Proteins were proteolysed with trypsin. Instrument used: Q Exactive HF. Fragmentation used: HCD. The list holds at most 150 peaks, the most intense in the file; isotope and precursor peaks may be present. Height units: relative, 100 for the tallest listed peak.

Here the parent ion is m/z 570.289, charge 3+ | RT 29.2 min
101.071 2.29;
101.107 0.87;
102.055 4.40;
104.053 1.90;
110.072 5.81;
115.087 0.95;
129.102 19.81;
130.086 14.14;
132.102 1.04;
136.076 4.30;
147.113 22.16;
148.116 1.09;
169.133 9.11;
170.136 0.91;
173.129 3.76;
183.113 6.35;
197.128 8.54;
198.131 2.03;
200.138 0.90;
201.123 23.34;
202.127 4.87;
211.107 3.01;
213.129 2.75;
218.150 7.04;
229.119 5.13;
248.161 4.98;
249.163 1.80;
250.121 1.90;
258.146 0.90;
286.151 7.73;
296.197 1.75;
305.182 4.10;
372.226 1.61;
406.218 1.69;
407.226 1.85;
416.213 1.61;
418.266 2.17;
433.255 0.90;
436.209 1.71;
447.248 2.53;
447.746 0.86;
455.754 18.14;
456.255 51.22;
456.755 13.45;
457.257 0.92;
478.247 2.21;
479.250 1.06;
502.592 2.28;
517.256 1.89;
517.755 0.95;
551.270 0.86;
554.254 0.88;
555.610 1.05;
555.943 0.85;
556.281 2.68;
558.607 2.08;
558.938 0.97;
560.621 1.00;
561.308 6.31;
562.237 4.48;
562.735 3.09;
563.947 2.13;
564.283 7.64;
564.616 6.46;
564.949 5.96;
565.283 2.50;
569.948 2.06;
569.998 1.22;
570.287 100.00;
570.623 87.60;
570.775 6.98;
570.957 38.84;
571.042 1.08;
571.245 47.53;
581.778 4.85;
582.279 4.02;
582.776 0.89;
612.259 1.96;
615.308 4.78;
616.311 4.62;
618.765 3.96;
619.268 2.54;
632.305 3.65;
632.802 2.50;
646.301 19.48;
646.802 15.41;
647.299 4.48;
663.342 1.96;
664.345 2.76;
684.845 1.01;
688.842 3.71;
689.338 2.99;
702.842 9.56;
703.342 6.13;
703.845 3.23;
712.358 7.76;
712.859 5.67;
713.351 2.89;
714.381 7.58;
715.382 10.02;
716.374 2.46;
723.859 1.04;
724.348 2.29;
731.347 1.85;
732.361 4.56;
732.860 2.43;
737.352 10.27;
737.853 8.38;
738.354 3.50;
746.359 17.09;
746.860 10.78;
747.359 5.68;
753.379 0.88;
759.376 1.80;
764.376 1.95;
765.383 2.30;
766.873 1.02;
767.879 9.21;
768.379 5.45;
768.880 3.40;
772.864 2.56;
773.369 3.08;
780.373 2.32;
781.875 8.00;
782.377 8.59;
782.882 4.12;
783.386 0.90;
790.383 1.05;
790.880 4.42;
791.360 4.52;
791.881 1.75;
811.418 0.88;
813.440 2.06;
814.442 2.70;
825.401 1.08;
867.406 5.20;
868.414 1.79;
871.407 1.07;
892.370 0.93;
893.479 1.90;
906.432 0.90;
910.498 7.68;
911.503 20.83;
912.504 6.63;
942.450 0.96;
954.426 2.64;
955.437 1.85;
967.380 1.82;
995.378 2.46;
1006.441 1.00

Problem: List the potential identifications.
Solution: REPRTYTEEELSAK
Estimated confidence: 99%
Also possible: none in contention

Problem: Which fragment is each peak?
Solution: 570.287 is parent+++; 570.623 is parent+++ iso1; 570.957 is parent+++ iso2; 201.123 is y2-NH3; 147.113 is y1; 129.102 is y1-H2O; 646.301 is b10++; 746.359 is b12++; 646.802 is b10++ iso1; 130.086 is y1-NH3; 746.860 is b12++ iso1; 737.352 is b12-H2O++; 702.842 is b11++; 767.879 is y13-H2O++; 782.377 is b13++ iso1; 737.853 is b12-H2O++ iso1; 781.875 is b13++; 712.358 is y12++; 286.151 is b2; 564.283 is parent-H2O+++; 218.150 is y2; 564.616 is parent-H2O+++ iso1; 703.342 is b11++ iso1; 564.949 is parent-H2O+++ iso2; 747.359 is b12++ iso2; 712.859 is y12++ iso1; 768.379 is y13-H2O++ iso1; 202.127 is y2-NH3 iso1; 581.778 is b9++; 647.299 is b10++ iso2; 102.055 is immonium E; 136.076 is immonium Y; 782.882 is b13++ iso2; 305.182 is y3; 582.279 is b9++ iso1; 738.354 is b12-H2O++ iso2; 768.880 is y13-H2O++ iso2; 703.845 is b11++ iso2; 773.369 is b13-NH3++; 772.864 is b13-H2O++; 565.283 is parent-H2O+++ iso3; 418.266 is y4; 517.256 is b8++; 148.116 is y1 iso1; 517.755 is b8++ iso1; 200.138 is y2-H2O; 783.386 is b13++ iso3; 582.776 is b9++ iso2; 101.107 is immonium K
Likely also present: EVPVVHTETK/2 at m/z 569.81, with 229.119 is b2; 248.161 is y2; 478.247 is y4; 615.308 is y5; 714.381 is y6; 910.498 is y8